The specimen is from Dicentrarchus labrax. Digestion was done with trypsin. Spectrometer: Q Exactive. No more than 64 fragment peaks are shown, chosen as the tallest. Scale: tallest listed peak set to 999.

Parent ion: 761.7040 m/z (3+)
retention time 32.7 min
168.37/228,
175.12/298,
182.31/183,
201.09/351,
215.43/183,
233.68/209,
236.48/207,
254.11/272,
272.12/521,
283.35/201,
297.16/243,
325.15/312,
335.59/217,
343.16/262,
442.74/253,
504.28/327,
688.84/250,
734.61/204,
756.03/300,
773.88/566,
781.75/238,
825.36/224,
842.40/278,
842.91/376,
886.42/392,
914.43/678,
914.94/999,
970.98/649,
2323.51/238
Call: EAAALGSHGNSAVEVDRDTVER - strong
Mods: none
Formula: C92H151N31O37
Calculated mass: 2282.0887 Da
Backbone bonds with an ion: 8 of 21
Organism: Dicentrarchus labrax
Precursor neutral mass: 2282.090 Da
Order not fixed by the main ion series: E1-A2, G6-S7, G9-D18, T19-E21
Fragment matches: [(175.12, "y1+"), (201.09, "b2+"), (254.11, "b3-H2O+"), (272.12, "b3+"), (325.15, "b4-H2O+"), (343.16, "b4+"), (504.28, "y4+"), (756.03, "prec-NH3+++"), (773.88, "y14++"), (842.40, "y15++"), (842.91, "y15++ isotope"), (914.43, "y17++"), (914.94, "y17++ isotope"), (970.98, "y18++")]